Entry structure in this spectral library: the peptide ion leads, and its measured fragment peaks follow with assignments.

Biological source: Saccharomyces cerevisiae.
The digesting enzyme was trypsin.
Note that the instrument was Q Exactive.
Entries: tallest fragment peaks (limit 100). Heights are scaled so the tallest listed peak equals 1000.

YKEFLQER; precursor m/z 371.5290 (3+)
[84.045,70] = immonium E-H2O
[84.081,187] = immonium K-NH3
[86.097,1000] = immonium L/I
[87.056,21]
[87.080,58]
[88.040,34]
[88.051,18]
[91.058,222]
[100.087,18]
[101.071,315] = immonium Q
[102.055,39] = immonium E
[110.072,159]
[111.044,16]
[112.087,34] = immonium R-NH3
[115.087,77]
[116.071,17]
[120.081,151] = immonium F
[129.055,22]
[129.066,151]
[129.102,208]
[130.086,55]
[136.076,158] = immonium Y
[143.081,62]
[147.065,20]
[147.113,74]
[155.118,18]
[157.097,20]
[157.133,81]
[158.092,35] = y1-NH3+
[159.101,39]
[175.119,172] = y1+
[183.113,33]
[185.128,73]
[185.165,79]
[187.144,63]
[197.128,35]
[199.180,21]
[200.139,90]
[209.104,41]
[213.159,29]
[215.139,22]
[225.123,26]
[228.134,18]
[240.135,16]
[242.150,131]
[243.147,26]
[244.165,19]
[251.102,36]
[255.144,20]
[256.165,22]
[258.145,26]
[268.978,26]
[271.646,25]
[272.174,18]
[273.135,18]
[280.141,19]
[285.009,381]
[288.202,48]
[291.167,17]
[294.666,62]
[299.062,16]
[299.700,17]
[303.020,51]
[304.162,79] = y2+
[304.675,37]
[306.160,16]
[309.626,18]
[313.187,23]
[318.694,15]
[323.185,25]
[330.186,31]
[335.675,20]
[343.203,25]
[351.177,35]
[353.220,15]
[353.700,19]
[355.070,441]
[365.703,37]
[401.223,31]
[404.251,18]
[414.211,17] = y3-H2O+
[415.193,77] = y3-NH3+
[432.220,94] = y3+
[433.213,37]
[451.266,73]
[486.247,28]
[489.269,21]
[512.285,17]
[513.315,107]
[514.241,15]
[529.382,33]
[530.293,39]
[568.278,20] = b4+
[588.324,39]
[599.332,18]
[636.384,20]
[643.314,18]
[659.363,26]
[730.395,28]
[761.404,16]
ID confidence: 0.98

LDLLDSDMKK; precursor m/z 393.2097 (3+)
[84.044,22]
[84.081,125] = immonium K-NH3
[85.102,13]
[86.097,1000] = immonium L/I
[88.022,18]
[88.040,22] = immonium D
[97.065,15]
[97.479,14]
[110.071,94]
[120.080,124]
[123.080,15]
[129.102,208] = y1-H2O+
[130.086,83] = y1-NH3+
[136.076,79]
[141.101,14]
[147.112,137] = y1+
[149.023,86]
[157.133,45]
[159.091,26]
[169.086,21]
[173.128,14]
[175.118,56]
[183.112,136]
[185.128,24]
[198.991,46]
[199.179,94]
[200.138,131]
[200.986,20]
[201.123,339] = a2+
[210.024,65]
[215.138,16]
[219.148,48]
[229.117,157] = b2+
[237.003,47]
[238.105,52]
[260.142,14] = internal MK
[275.207,24] = y2+
[285.687,13]
[296.195,15]
[314.197,24]
[318.092,20] = internal DSD
[342.201,15] = b3+
[358.068,14]
[406.247,56] = y3+
[418.711,22] = y7++
[431.177,18] = internal LDSD
[484.214,21]
[507.334,16]
[517.272,15]
[608.309,76] = y5+
[627.390,50]
[723.332,173] = y6+
[836.416,107] = y7+
ID confidence: 0.99

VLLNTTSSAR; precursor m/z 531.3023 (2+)
[84.045,19]
[84.081,35]
[86.097,996] = immonium L/I
[87.056,39] = immonium N
[129.066,20]
[129.102,69]
[143.081,21]
[147.113,27]
[157.133,36]
[158.092,20] = y1-NH3+
[175.118,82] = y1+
[183.112,32]
[183.149,67]
[185.164,1000] = a2+
[186.087,25]
[199.180,110] = internal LL-CO
[213.159,756] = b2+
[216.098,22] = internal NT
[221.101,21]
[227.174,35] = internal LL
[228.133,103] = internal LN
[246.155,32] = y2+
[249.097,29]
[257.123,42]
[267.106,25]
[293.652,20]
[326.242,21] = b3+
[333.186,33] = y3+
[359.674,30] = y7-H2O++
[416.216,30] = y8-H2O++
[420.217,128] = y4+
[521.265,258] = y5+
[561.293,29]
[594.332,31]
[622.313,343] = y6+
[718.346,82] = y7-H2O+
[719.329,152] = y7-NH3+
[734.413,143]
[736.355,814] = y7+
[795.390,33]
[831.429,89] = y8-H2O+
[832.412,125] = y8-NH3+
[849.439,902] = y8+
[878.381,39]
[911.443,37]
[945.496,26] = y9-NH3+
[962.518,36] = y9+
ID confidence: 0.99

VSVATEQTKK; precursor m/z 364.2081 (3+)
[84.045,105] = immonium E-H2O
[84.081,278] = immonium K-NH3
[86.097,211]
[87.056,25]
[99.042,13]
[100.076,16]
[101.071,16] = immonium Q
[101.108,14] = immonium K
[102.055,105] = immonium E
[104.053,26]
[110.060,14]
[110.071,61]
[111.092,16]
[112.087,24]
[114.092,39]
[120.081,51]
[129.102,290] = y1-H2O+
[130.086,67] = y1-NH3+
[136.075,175]
[141.102,21]
[143.118,104] = internal VA-CO
[145.097,23] = internal AT-CO
[147.112,158] = y1+
[155.081,20] = internal AT-H2O
[159.112,1000] = a2+
[169.097,47] = b2-H2O+
[171.112,64] = internal VA
[173.092,61] = internal AT
[175.118,113]
[187.107,396] = b2+
[203.102,16]
[213.123,12]
[219.112,99]
[226.155,14]
[230.149,44] = internal TK
[240.134,15] = internal SVA-H2O
[252.050,18]
[254.148,13]
[258.145,49] = internal SVA
[267.115,66]
[268.164,17] = b3-H2O+
[275.207,53] = y2+
[306.663,15]
[315.177,109]
[328.666,14]
[341.180,18]
[354.699,16]
[355.192,22]
[367.705,81] = y6++
[376.255,71] = y3+
[403.224,99] = y7++
[432.217,145]
[443.752,16] = y8-H2O++
[452.757,18] = y8++
[486.300,18] = y4-H2O+
[487.284,61] = y4-NH3+
[496.273,43] = y9++
[504.313,59] = y4+
[531.243,14]
[563.257,66]
[597.252,21]
[598.346,18]
[612.317,19]
[615.332,15]
[629.345,51]
[633.353,109] = y5+
[641.321,14]
[734.402,241] = y6+
[744.395,14]
[787.419,75]
[805.440,458] = y7+
ID confidence: 0.99